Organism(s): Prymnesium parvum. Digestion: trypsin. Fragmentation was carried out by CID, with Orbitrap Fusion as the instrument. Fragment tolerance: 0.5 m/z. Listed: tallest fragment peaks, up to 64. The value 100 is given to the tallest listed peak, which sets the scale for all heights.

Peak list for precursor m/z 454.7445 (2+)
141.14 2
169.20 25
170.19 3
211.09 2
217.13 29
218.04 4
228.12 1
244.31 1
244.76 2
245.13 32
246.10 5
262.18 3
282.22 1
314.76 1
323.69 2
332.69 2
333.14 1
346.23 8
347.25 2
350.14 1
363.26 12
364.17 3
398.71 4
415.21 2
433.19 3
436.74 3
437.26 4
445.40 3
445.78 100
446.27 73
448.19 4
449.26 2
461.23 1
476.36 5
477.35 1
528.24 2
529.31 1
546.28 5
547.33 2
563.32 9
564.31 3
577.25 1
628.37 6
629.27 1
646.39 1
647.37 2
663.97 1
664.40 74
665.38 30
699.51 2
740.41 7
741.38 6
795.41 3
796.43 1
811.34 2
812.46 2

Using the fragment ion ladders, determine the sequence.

The precursor at m/z 454.7445, charge 2+, has a neutral mass of 907.474 Da.

Series: y; read from: C-terminus; start: water plus a proton (19.018):
y2 262.18: +243.16 = a mass that would fit D + K/Q, or E + N, or G + W, or R + S
y3 363.26: +101.08 = T
y4 476.36: +113.10 = L/I
y5 563.32: +86.96 = S
y6 664.40: +101.08 = T
y7 795.41: +131.01 = M
Between the last y ion and the whole peptide (MH+): 113.07 = L/I

b series (read from the N-terminus; start 1.007, a proton):
b2 245.13: +244.12 = a mass that would fit D + E, or F + P, or L/I + M, or M(+15.99) + P
b4 433.19: +188.06 = a mass that would fit G + M, or S + T

From these steps alone: LMTSLT(243.16 Da). Read L as L or I.

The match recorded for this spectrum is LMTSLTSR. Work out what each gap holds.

Gap 243.16 -> SR (243.133)
The peptide's calculated mass is 907.480 Da.

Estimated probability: 99%
Fragment assignments:
mz,ion
217.13,a2+
245.13,b2+
262.18,y2+
332.69,y6++
363.26,y3+
364.17,y3+ isotope
415.21,b4-H2O+
433.19,b4+
445.78,prec-H2O++
476.36,y4+
477.35,y4+ isotope
528.24,b5-H2O+
529.31,b5-H2O+ isotope
563.32,y5+
564.31,y5+ isotope
664.40,y6+
665.38,y6+ isotope
795.41,y7+
796.43,y7+ isotope